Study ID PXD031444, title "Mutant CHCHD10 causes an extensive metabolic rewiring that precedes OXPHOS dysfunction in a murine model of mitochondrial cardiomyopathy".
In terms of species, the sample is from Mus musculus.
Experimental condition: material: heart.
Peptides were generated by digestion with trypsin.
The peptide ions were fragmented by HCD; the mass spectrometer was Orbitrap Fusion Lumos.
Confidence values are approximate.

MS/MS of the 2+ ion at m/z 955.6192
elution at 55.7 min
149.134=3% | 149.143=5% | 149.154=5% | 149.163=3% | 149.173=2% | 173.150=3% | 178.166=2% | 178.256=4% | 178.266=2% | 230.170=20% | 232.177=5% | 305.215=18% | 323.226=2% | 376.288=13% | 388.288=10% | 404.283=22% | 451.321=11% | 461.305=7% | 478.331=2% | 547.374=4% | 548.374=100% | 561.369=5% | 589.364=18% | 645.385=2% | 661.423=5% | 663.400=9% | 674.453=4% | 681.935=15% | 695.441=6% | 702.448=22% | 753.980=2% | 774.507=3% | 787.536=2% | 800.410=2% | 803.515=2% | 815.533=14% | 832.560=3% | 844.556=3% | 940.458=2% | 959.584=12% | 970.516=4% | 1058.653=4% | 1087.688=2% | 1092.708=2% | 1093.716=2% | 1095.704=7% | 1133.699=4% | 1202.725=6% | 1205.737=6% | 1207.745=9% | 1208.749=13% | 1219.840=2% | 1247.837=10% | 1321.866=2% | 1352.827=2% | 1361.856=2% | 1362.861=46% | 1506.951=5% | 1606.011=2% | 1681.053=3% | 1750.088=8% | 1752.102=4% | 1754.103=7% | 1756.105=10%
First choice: (+304.21)-VGQLLK(+304.21)DPK(+304.21), probability 99%
Modified residues: a TMTpro tag on the N-terminus, a TMTpro tag on K6 and a TMTpro tag on K9
Molecular formula: C69[13C]21H155N15[15N]6O22
Calculated mass: 1909.2182 Da
Backbone bonds with an ion: 8 of 8
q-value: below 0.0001
Protein's organism: Mus musculus
Order not shown by the fragments: none
Fragment assignments: 451.321: y1, 548.374: y2, 663.400: y3, 1095.704: y4, 1321.866: y6, 1506.951: y8, 753.980: y8^2+, 404.283: b1, 461.305: b2, 589.364: b3, 702.448: b4, 815.533: b5, 1247.837: b6, 1362.861: b7, 681.935: b7^2+, 645.385: y3-H2O, 376.288: a1, 561.369: a3, 674.453: a4, 787.536: a5, 1219.840: a6, 661.423: int. LK(+304.21)D, 774.507: int. LLK(+304.21)D, 305.215: intact tag